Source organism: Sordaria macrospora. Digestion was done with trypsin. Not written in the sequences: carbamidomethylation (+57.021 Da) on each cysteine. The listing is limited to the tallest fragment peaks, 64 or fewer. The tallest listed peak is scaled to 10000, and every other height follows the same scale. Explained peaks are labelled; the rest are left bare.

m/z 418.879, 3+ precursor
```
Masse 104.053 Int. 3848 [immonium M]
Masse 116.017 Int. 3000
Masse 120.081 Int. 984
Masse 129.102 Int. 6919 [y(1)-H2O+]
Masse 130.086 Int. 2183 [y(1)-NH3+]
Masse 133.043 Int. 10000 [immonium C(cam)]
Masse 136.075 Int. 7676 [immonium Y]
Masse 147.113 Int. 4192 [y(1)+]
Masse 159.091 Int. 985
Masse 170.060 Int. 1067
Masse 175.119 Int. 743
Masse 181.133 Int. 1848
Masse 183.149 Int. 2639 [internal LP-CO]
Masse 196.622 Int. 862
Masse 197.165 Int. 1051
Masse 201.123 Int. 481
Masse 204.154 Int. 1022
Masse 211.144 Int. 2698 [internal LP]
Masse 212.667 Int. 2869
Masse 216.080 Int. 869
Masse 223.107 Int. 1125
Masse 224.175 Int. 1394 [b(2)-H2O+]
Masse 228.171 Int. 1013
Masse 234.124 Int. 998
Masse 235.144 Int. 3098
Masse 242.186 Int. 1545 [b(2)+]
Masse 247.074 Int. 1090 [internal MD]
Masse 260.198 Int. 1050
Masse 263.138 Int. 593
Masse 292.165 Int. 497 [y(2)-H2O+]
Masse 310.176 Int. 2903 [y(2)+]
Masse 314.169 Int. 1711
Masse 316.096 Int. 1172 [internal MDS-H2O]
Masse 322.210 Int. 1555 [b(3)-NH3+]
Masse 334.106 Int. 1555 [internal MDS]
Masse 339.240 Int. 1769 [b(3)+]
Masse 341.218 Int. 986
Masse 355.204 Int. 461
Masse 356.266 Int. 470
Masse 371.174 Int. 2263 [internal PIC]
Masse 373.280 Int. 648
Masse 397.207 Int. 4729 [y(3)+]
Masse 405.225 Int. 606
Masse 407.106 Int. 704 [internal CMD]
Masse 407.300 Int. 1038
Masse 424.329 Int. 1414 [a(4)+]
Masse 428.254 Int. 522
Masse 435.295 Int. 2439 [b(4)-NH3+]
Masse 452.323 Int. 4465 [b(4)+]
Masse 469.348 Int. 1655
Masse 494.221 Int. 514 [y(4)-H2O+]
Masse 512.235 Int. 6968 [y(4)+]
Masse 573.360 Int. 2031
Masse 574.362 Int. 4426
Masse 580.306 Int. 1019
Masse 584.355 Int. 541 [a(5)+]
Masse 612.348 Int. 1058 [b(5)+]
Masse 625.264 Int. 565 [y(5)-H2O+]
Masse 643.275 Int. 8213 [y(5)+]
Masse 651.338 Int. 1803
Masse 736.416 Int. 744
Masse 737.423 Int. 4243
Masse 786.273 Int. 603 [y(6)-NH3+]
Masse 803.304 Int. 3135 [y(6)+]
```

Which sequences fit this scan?
KLPICMDSYK
P(correct): 99%

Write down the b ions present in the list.
b2, b3, b4 and b5.

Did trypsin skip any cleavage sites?
1 in total, after K1.

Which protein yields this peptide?
Carnitine O-acetyltransferase, mitochondrial (SMACR_01845, A0A8S9A5W8), residues 195 to 204.

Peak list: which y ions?
y1, y2, y3, y4, y5 and y6.